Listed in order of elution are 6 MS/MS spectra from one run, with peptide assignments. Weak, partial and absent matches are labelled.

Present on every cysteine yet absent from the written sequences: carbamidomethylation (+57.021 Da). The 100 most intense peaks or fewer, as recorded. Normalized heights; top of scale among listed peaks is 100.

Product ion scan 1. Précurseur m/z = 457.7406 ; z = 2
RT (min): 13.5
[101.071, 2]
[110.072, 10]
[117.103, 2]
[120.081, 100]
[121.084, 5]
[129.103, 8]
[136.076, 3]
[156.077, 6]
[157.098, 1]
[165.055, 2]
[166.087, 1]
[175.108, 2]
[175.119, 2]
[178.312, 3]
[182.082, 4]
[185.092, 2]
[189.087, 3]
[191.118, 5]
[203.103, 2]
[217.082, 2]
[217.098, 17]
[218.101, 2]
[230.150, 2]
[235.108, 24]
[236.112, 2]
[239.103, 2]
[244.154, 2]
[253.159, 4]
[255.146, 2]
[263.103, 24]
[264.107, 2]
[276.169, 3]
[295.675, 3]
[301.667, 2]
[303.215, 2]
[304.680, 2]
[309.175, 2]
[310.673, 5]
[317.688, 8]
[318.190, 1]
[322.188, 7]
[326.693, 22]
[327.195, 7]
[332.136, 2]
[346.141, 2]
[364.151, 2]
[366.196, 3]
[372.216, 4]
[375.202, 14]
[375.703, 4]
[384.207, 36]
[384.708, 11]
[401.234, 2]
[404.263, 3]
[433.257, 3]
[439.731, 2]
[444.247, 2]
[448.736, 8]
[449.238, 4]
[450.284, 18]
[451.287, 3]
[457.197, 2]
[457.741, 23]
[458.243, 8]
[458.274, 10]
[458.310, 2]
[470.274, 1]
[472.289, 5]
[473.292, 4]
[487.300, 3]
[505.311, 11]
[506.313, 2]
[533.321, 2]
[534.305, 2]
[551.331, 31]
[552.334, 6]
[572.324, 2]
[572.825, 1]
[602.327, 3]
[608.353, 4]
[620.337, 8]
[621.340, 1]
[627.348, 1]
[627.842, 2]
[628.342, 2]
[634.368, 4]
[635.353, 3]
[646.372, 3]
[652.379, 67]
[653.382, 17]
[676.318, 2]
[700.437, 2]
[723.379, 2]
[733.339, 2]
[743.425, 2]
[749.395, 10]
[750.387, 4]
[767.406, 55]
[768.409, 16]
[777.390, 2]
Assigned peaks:
m/z 166.087: y(1)+ +F
m/z 322.188: y(2)+ +R
m/z 450.284: y(3)+ +K
m/z 551.331: y(4)+ +T
m/z 276.169: y(4)++
m/z 652.379: y(5)+ +T
m/z 326.693: y(5)++
m/z 767.406: y(6)+ +D
m/z 384.207: y(6)++
m/z 263.103: b(2)+ +FD
m/z 364.151: b(3)+ +T
m/z 749.395: b(6)+ +TKR
m/z 375.202: b(6)++
m/z 433.257: y(3)-NH3+
m/z 533.321: y(4)-H2O+
m/z 534.305: y(4)-NH3+
m/z 634.368: y(5)-H2O+
m/z 635.353: y(5)-NH3+
m/z 317.688: y(5)-H2O++
m/z 346.141: b(3)-H2O+
m/z 366.196: b(6)-H2O++
m/z 235.108: a(2)+
m/z 448.736: p-H2O++
m/z 457.741: p++
m/z 175.108: internal TT-CO
m/z 185.092: internal TT-H2O
m/z 189.087: internal DT-CO
m/z 203.103: internal TT
m/z 217.082: internal DT
m/z 230.150: internal TK
m/z 487.300: internal TTKR
m/z 120.081: imm. F
m/z 121.084: imm. F 13C
m/z 236.112: a(2)+ 13C
m/z 264.107: b(2)+ 13C
m/z 318.190: y(5)-H2O++ 13C
m/z 327.195: y(5)++ 13C
m/z 375.703: b(6)++ 13C
m/z 384.708: y(6)++ 13C
m/z 449.238: p-H2O++ 13C
m/z 451.287: y(3)+ 13C
m/z 458.243: p++ 13C
m/z 552.334: y(4)+ 13C
m/z 653.382: y(5)+ 13C
m/z 768.409: y(6)+ 13C
Peptide call: FDTTKRF, probability 0.99
Molecular formula: C42H63N11O12 | Monoisotopic mass: 913.4658 Da | Explained intensity: 76% | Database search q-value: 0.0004 | Source protein: Collagen alpha-1(VI) chain (COL6A1, P12109) | Peptide ends: one end was not made by the enzyme

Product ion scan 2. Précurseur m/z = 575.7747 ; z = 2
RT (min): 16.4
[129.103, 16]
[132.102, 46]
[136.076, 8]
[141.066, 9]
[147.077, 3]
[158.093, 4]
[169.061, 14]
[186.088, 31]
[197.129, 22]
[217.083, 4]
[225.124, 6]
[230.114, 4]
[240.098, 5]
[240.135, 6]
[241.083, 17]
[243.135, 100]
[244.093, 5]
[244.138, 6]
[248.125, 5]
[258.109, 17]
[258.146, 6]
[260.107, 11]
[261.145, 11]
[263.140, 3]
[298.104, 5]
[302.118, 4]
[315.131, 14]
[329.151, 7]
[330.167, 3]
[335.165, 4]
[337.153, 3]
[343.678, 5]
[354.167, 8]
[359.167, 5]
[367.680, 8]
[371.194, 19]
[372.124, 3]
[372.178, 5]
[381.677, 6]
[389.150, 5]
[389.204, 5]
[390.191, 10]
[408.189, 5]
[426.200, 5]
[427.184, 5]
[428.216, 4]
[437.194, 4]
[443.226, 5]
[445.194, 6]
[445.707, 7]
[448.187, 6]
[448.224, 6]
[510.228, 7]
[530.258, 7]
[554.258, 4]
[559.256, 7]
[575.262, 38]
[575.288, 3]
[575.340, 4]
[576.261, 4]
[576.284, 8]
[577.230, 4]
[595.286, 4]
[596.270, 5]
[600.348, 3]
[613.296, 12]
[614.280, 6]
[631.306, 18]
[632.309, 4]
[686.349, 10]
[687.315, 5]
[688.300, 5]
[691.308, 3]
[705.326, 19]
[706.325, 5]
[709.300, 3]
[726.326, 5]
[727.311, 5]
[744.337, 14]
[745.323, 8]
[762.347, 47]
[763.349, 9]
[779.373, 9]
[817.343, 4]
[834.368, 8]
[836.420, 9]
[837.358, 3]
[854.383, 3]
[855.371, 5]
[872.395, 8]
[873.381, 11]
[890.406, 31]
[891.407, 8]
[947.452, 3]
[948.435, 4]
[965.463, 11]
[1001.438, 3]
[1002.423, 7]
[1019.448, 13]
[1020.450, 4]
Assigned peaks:
m/z 132.102: y(1)+ +L
m/z 261.145: y(2)+ +E
m/z 389.204: y(3)+ +Q
m/z 836.420: y(7)+
m/z 965.463: y(8)+ +E
m/z 186.088: b(2)+ +AN
m/z 315.131: b(3)+ +E
m/z 443.226: b(4)+ +K
m/z 530.258: b(5)+ +S
m/z 631.306: b(6)+ +T
m/z 762.347: b(7)+ +M
m/z 381.677: b(7)++
m/z 890.406: b(8)+ +Q
m/z 445.707: b(8)++
m/z 1019.448: b(9)+ +E
m/z 510.228: b(9)++
m/z 243.135: y(2)-H2O+
m/z 371.194: y(3)-H2O+
m/z 372.178: y(3)-NH3+
m/z 947.452: y(8)-H2O+
m/z 948.435: y(8)-NH3+
m/z 169.061: b(2)-NH3+
m/z 298.104: b(3)-NH3+
m/z 426.200: b(4)-NH3+
m/z 613.296: b(6)-H2O+
m/z 614.280: b(6)-NH3+
m/z 744.337: b(7)-H2O+
m/z 745.323: b(7)-NH3+
m/z 872.395: b(8)-H2O+
m/z 873.381: b(8)-NH3+
m/z 437.194: b(8)-NH3++
m/z 1001.438: b(9)-H2O+
m/z 1002.423: b(9)-NH3+
m/z 158.093: a(2)+
m/z 230.114: internal QE-CO
m/z 240.098: internal QE-H2O
m/z 240.135: internal EK-H2O
m/z 244.093: internal NE
m/z 258.109: internal QE
m/z 258.146: internal EK
m/z 260.107: internal MQ
m/z 389.150: internal MQE
m/z 448.187: internal STMQ
m/z 448.224: internal KSTM
m/z 244.138: y(2)-H2O+ 13C
m/z 632.309: b(6)+ 13C
m/z 763.349: b(7)+ 13C
m/z 891.407: b(8)+ 13C
m/z 1020.450: b(9)+ 13C
Peptide call: ANEKSTMQEL, probability 0.99
Molecular formula: C46H79N13O19S | Monoisotopic mass: 1149.5336 Da | Explained intensity: 63% | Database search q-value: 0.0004 | Source protein: Keratin, type I cytoskeletal 9 (KRT9, P35527) | Peptide ends: one end was not made by the enzyme

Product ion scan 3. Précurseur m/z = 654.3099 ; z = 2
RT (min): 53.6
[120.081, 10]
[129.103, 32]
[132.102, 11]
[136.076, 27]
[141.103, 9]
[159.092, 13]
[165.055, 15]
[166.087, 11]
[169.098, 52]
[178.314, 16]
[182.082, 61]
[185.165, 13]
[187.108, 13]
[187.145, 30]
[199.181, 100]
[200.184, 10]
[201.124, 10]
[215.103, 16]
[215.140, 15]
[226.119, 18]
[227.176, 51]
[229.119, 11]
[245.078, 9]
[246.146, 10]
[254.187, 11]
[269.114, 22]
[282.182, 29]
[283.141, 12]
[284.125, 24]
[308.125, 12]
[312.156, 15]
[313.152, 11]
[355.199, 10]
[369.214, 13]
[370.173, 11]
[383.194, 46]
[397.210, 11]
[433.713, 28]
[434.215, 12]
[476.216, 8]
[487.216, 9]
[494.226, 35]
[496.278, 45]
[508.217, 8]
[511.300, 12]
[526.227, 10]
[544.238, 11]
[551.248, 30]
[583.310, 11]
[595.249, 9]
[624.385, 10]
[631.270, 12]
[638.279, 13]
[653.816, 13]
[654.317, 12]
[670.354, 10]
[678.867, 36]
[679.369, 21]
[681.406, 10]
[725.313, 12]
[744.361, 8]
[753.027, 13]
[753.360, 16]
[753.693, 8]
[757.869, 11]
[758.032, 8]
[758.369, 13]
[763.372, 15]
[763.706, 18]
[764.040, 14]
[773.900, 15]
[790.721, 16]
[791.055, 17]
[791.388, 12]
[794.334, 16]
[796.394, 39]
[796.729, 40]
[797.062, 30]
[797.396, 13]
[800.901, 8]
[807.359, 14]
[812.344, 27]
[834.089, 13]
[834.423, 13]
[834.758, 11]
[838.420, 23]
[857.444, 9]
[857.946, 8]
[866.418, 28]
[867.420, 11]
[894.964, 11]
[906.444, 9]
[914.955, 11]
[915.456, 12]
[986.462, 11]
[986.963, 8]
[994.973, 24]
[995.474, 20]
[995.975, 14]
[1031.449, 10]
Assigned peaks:
m/z 182.082: y(1)+ +Y
m/z 269.114: y(2)+ +S
m/z 494.226: y(5)+ +PAG
m/z 551.248: y(6)+ +G
m/z 638.279: y(7)+ +S
m/z 725.313: y(8)+ +S
m/z 812.344: y(9)+ +S
m/z 215.103: b(2)+ +VD
m/z 312.156: b(3)+ +P
m/z 383.194: b(4)+ +A
m/z 496.278: b(5)+ +I
m/z 583.310: b(6)+ +S
m/z 308.125: y(3)-H2O+
m/z 476.216: y(5)-H2O+
m/z 794.334: y(9)-H2O+
m/z 796.394: b(9)-H2O+
m/z 187.108: a(2)+
m/z 355.199: a(4)+
m/z 226.119: internal GPA
m/z 282.182: internal PAI
m/z 283.141: internal GPAG
m/z 284.125: internal DPA
m/z 313.152: internal SGPA
m/z 369.214: internal PAIS
m/z 397.210: internal DPAI
m/z 136.076: imm. Y
m/z 797.396: b(9)-H2O+ 13C
Peptide call: VDPAISSSGPAGSY, probability 0.99
Molecular formula: C56H86N14O22 | Monoisotopic mass: 1306.6041 Da | Explained intensity: 33% | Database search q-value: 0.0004 | Source protein: Lysosomal alpha-glucosidase (GAA, P10253) | Peptide ends: one end was not made by the enzyme

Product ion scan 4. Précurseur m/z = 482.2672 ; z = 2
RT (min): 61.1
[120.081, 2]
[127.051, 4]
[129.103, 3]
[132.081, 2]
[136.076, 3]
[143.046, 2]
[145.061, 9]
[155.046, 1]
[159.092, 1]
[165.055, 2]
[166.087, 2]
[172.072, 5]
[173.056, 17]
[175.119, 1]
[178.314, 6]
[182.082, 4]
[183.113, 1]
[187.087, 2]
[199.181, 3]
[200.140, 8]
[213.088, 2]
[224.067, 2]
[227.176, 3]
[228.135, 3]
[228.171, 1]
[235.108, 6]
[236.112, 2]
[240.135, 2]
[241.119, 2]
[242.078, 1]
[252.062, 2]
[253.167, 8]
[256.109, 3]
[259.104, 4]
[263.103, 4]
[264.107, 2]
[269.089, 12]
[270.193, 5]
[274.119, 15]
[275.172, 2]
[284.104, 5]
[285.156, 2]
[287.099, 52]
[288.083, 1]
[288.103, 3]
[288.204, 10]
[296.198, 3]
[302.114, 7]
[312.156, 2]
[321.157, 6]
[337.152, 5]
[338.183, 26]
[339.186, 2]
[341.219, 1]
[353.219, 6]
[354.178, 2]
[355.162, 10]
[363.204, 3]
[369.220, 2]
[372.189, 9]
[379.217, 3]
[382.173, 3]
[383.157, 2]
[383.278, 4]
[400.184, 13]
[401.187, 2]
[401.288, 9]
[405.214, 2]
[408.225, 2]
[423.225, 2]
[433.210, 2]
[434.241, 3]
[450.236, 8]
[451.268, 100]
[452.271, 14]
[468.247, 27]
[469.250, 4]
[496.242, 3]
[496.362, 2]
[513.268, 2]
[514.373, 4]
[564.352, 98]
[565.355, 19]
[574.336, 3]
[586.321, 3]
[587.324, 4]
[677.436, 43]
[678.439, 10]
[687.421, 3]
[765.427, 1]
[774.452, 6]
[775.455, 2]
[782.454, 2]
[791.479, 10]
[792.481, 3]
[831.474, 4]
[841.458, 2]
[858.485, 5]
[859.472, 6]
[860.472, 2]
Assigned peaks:
m/z 182.082: y(1)+ +Y
m/z 338.183: y(2)+ +R
m/z 451.268: y(3)+ +I
m/z 564.352: y(4)+ +I
m/z 677.436: y(5)+ +L
m/z 791.479: y(6)+ +N
m/z 173.056: b(2)+ +DG
m/z 287.099: b(3)+ +N
m/z 400.184: b(4)+ +L
m/z 513.268: b(5)+ +I
m/z 782.454: b(7)+ +IR
m/z 321.157: y(2)-NH3+
m/z 434.241: y(3)-NH3+
m/z 774.452: y(6)-NH3+
m/z 831.474: y(7)-NH3+
m/z 155.046: b(2)-H2O+
m/z 269.089: b(3)-H2O+
m/z 382.173: b(4)-H2O+
m/z 383.157: b(4)-NH3+
m/z 496.242: b(5)-NH3+
m/z 765.427: b(7)-NH3+
m/z 145.061: a(2)+
m/z 259.104: a(3)+
m/z 372.189: a(4)+
m/z 172.072: internal GN
m/z 199.181: internal LI-CO
m/z 200.140: internal NL-CO
m/z 227.176: internal LI
m/z 228.135: internal NL
m/z 270.193: internal IR
m/z 285.156: internal GNL
m/z 341.219: internal NLI
m/z 383.278: internal IIR
m/z 496.362: internal LIIR
m/z 136.076: imm. Y
m/z 288.103: b(3)+ 13C
m/z 339.186: y(2)+ 13C
m/z 401.187: b(4)+ 13C
m/z 452.271: y(3)+ 13C
m/z 565.355: y(4)+ 13C
m/z 678.439: y(5)+ 13C
m/z 775.455: y(6)-NH3+ 13C
m/z 792.481: y(6)+ 13C
Peptide call: DGNLIIRY, probability 0.99
Molecular formula: C43H70N12O13 | Monoisotopic mass: 962.5185 Da | Explained intensity: 70% | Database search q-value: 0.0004 | Source protein: Inter-alpha-trypsin inhibitor heavy chain H4 (ITIH4, Q14624)

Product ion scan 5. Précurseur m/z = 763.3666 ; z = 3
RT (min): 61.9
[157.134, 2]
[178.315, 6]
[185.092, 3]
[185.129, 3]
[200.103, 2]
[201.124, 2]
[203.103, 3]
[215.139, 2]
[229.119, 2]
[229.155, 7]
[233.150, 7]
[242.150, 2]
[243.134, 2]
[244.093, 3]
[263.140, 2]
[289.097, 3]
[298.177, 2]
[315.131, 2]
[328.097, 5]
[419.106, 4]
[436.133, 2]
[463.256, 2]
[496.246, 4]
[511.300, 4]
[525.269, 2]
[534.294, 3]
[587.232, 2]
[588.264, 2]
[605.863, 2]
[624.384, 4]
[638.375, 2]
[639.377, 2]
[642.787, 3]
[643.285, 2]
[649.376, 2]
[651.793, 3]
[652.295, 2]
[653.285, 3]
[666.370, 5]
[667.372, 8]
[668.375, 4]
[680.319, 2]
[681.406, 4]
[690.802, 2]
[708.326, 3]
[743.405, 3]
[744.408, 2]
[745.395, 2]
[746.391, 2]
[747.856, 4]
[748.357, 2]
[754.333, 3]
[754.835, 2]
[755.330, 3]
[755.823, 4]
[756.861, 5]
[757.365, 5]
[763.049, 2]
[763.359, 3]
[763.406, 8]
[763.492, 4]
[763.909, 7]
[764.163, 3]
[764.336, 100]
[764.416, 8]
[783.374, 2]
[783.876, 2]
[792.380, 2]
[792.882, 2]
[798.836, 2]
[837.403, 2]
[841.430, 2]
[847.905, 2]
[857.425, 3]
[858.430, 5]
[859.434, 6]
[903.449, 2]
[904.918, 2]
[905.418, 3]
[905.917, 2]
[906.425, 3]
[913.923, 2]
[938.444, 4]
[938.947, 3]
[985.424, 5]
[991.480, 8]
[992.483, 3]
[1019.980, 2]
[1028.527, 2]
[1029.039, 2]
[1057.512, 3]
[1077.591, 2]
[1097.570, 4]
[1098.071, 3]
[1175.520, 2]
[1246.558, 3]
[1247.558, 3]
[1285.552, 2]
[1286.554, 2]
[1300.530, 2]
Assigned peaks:
m/z 233.150: y(2)+ +TL
m/z 289.097: b(2)+ +QC
m/z 436.133: b(3)+ +M[Oxidation]
m/z 651.793: b(11)++
m/z 756.861: b(13)++ +PI
m/z 792.380: b(14)++ +A
m/z 913.923: b(16)++ +QN[Deamidated]
m/z 215.139: y(2)-H2O+
m/z 419.106: b(3)-NH3+
m/z 1285.552: b(11)-NH3+
m/z 642.787: b(11)-H2O++
m/z 747.856: b(13)-H2O++
m/z 783.374: b(14)-H2O++
m/z 904.918: b(16)-H2O++
m/z 905.418: b(16)-NH3++
m/z 298.177: internal PVT
m/z 315.131: internal AQN[Deamidated]
m/z 525.269: internal PIAQN[Deamidated]
m/z 643.285: b(11)-H2O++ 13C
m/z 652.295: b(11)++ 13C
m/z 748.357: b(13)-H2O++ 13C
m/z 757.365: b(13)++ 13C
m/z 783.876: b(14)-H2O++ 13C
m/z 792.882: b(14)++ 13C
m/z 905.917: b(16)-NH3++ 13C
m/z 906.425: b(16)-NH3++ 13C2
m/z 1286.554: b(11)-NH3+ 13C
Peptide call: QCM[Oxidation]PVCGRPVTPIAQN[Deamidated]QTTL, probability 0.55; or QCM[Oxidation]PVCGRPVTPIAQ[Deamidated]NQTTL, probability 0.20

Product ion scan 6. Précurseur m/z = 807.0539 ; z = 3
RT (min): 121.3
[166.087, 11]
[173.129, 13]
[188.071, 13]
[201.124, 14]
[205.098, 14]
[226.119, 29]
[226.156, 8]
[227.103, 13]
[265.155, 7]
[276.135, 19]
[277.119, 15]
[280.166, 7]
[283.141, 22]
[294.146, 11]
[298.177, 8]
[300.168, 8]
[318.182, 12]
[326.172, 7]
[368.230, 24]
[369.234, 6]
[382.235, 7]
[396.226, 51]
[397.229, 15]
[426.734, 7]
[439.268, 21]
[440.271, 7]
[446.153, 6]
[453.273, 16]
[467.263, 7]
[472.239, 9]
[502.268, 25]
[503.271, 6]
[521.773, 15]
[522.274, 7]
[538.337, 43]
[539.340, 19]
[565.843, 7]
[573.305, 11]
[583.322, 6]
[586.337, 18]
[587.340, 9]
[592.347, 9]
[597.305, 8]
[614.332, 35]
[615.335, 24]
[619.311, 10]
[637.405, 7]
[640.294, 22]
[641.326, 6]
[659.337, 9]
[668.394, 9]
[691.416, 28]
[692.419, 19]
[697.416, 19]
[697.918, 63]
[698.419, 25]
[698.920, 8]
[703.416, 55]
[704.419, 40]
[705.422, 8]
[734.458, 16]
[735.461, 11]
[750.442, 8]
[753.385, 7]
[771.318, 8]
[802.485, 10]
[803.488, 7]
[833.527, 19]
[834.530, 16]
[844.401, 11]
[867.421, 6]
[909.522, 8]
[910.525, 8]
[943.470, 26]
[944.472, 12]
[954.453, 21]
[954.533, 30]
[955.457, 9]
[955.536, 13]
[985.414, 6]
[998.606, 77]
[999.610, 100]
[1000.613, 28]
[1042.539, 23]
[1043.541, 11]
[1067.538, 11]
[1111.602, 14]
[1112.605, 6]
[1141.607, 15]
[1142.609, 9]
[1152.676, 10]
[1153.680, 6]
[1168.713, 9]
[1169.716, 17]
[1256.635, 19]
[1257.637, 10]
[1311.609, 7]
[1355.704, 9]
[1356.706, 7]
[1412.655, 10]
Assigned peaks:
m/z 166.087: y(1)+ +F
m/z 294.146: y(2)+ +Q
m/z 619.311: y(5)+ +PEV
m/z 583.322: b(5)+
m/z 844.401: b(7)+ +TC
m/z 943.470: b(8)+ +V
m/z 472.239: b(8)++
m/z 1042.539: b(9)+ +V
m/z 521.773: b(9)++
m/z 1141.607: b(10)+ +V
m/z 1256.635: b(11)+ +D
m/z 1355.704: b(12)+ +V
m/z 276.135: y(2)-H2O+
m/z 277.119: y(2)-NH3+
m/z 522.274: b(9)++ 13C
m/z 944.472: b(8)+ 13C
m/z 1043.541: b(9)+ 13C
m/z 1142.609: b(10)+ 13C
m/z 1257.637: b(11)+ 13C
m/z 1356.706: b(12)+ 13C
Peptide call: RTPEVTCVVVDVSQDDPEVQF, probability 0.90
Molecular formula: C103H163N27O38S | Monoisotopic mass: 2418.1373 Da | Explained intensity: 16% | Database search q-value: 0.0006 | Peptide ends: one end was not made by the enzyme

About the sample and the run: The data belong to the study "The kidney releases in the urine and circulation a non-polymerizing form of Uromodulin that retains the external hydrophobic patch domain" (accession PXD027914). Derived from Homo sapiens. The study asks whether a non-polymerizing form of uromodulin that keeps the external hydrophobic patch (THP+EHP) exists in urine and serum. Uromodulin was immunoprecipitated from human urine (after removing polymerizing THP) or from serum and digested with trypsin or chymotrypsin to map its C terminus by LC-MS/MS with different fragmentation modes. Experimental condition: method: Orbitrap Fusion Lumos, chymotrypsin digest, EThcD. Proteins were proteolysed with chymotrypsin. Peptides were fragmented with HCD.